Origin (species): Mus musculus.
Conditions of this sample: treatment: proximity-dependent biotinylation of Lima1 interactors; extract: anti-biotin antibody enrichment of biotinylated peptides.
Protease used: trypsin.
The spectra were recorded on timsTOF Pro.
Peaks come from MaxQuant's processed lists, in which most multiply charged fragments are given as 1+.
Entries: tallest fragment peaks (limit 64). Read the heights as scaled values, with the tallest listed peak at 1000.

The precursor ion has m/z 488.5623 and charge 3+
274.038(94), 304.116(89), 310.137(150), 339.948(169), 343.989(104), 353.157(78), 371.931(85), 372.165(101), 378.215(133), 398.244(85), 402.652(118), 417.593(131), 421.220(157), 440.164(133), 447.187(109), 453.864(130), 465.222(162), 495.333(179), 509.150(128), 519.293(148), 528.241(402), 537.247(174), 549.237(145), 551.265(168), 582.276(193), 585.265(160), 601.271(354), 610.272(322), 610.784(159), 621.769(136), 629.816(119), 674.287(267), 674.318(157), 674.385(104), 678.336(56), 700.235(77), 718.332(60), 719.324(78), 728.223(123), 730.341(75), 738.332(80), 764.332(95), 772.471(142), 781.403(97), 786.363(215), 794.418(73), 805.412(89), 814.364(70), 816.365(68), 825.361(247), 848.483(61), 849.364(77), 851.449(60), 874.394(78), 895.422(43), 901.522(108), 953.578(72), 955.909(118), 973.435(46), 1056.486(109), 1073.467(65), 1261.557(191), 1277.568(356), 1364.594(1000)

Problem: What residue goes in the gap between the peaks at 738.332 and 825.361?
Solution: The gap comes to 87.029. The residue that fits is serine (S), residue mass 87.032.

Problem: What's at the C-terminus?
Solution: Y, that is, tyrosine.

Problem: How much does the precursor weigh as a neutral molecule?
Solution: Multiplying (m/z − 1.00728) by 3 gives a neutral mass of 1462.665 Da.

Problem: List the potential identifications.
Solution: VSGFTFSHHPGQY (prob. 0.99)

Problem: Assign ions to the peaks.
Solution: 310.137 [y2] | 372.165 [int(FSH)] | 447.187 [y4-NH3] | 528.241 [y9-H2O^2] | 537.247 [y9^2] | 601.271 [y5] | 610.784 [y10^2] | 674.287 [y12-NH3^2] | 738.332 [y6] | 825.361 [y7] | 1073.467 [y9] | 1277.568 [y11] | 1364.594 [y12]

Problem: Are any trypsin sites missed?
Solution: No.

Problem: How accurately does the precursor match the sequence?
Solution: Error in ppm: +1.4 (calculated m/z 488.5616).

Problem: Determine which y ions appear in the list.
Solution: y2, y5, y6, y7, y9, y10, y11 and y12.

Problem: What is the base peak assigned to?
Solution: Peak m/z 1364.594 -> y12: the last 12 residues (SGFTFSHHPGQY), charge 1+.